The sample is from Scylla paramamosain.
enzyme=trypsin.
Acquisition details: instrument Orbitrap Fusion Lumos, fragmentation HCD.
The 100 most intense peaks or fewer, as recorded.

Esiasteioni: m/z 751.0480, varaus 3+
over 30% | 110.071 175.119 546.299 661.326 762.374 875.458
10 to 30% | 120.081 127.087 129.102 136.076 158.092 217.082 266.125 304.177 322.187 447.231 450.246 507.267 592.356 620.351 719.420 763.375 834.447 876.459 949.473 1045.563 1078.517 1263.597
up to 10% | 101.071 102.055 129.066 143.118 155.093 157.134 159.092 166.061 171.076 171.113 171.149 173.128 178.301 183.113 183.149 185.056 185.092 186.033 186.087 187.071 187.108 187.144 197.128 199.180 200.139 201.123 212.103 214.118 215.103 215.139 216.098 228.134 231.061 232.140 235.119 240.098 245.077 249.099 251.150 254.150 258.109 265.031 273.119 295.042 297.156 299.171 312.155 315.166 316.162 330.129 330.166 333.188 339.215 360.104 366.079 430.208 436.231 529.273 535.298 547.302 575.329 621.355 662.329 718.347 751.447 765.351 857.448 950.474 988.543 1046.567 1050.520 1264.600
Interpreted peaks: 175.119 y1, 232.140 y2, 333.188 y3, 447.231 y4, 546.299 y5, 661.326 y6, 762.374 y7, 875.458 y8, 988.543 y9, 1045.563 y10, 322.187 b3, 450.246 b4, 507.267 b5, 620.351 b6, 719.420 b7, 834.447 b8, 949.473 b9, 1078.517 b10, 1263.597 b12, 158.092 y1-NH3, 316.162 y3-NH3, 430.208 y4-NH3, 529.273 y5-NH3, 857.448 y8-H2O, 304.177 b3-H2O, 157.134 a2, 592.356 a6, 1050.520 a10, 143.118 int(GL-CO), 171.113 int(GL), 186.087 int(QG), 187.108 int(VD-CO), 187.144 int(IT-CO), 197.128 int(IT-H2O), 214.118 int(VN), 215.103 int(VD), 215.139 int(IT), 216.098 int(NT), 217.082 int(TD), 231.061 int(DD), 240.098 int(EQ-H2O), 245.077 int(DE), 251.150 int(LH), 258.109 int(EQ), 266.125 int(HQ), 273.119 int(NTG), 297.156 int(VNT-H2O), 299.171 int(QGL), 312.155 int(ITD-H2O), 315.166 int(VNT), 330.129 int(VDD), 330.166 int(ITD), 360.104 int(DDE), 436.231 int(LHQG), 101.071 imm(Q), 102.055 imm(E), 110.071 imm(H), 547.302 y5+i, 621.355 b6+i, 662.329 y6+i, 763.375 y7+i, 876.459 y8+i, 950.474 b9+i, 1046.567 y10+i, 1264.600 b12+i
Candidate: ALHQGLVDDEQGLITDVNTGR
P(correct): 99%
Other possibilities: none found
Chemical formula: C94H155N29O35 | Calculated monoisotopic mass: 2250.1240 Da | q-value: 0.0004 | From protein: Microtubule-actin cross-linking factor 1 (O3P69_011965, A0AAW0SK90) | Location: 3766-3786 | Neutral mass: 2250.122 Da | Order not fixed by the main ion series: A1-H3